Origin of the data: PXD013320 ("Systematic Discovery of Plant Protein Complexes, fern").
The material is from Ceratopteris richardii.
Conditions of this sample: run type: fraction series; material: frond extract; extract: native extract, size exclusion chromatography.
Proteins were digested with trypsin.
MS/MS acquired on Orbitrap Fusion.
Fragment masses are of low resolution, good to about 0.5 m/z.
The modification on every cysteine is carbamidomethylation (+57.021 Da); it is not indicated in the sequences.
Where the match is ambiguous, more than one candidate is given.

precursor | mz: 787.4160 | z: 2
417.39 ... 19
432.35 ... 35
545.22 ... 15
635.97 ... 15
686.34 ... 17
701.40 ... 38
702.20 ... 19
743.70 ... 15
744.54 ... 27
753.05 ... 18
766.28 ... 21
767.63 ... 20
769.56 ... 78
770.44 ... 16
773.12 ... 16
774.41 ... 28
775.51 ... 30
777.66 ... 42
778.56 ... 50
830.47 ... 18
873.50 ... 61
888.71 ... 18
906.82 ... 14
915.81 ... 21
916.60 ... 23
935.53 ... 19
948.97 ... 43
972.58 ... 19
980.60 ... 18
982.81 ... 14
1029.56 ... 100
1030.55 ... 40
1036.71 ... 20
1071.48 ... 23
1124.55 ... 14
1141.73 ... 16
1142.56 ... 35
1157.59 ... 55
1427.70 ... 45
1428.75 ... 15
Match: ATMLQGVEQLADAVK
Estimated probability: 99%
Modified residues: none; Elemental formula: C67H116N18O23S; Mass error: -0.4 ppm; Intensity explained: 56%; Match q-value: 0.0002; Neutral mass: 1572.817 Da; Order not shown by the fragments: A1-M3, Q9-L10, D12-V14
Peak annotations: 417.39 b4, 432.35 y4, 545.22 b5, 635.97 y12^2, 701.40 b7, 702.20 b7 iso1, 744.54 y7, 778.56 parent-H2O^2, 830.47 b8, 873.50 y8, 972.58 y9, 1029.56 y10, 1030.55 y10 iso1, 1071.48 b10, 1124.55 b11-H2O, 1142.56 b11, 1157.59 y11, 1427.70 b14, 1428.75 b14 iso1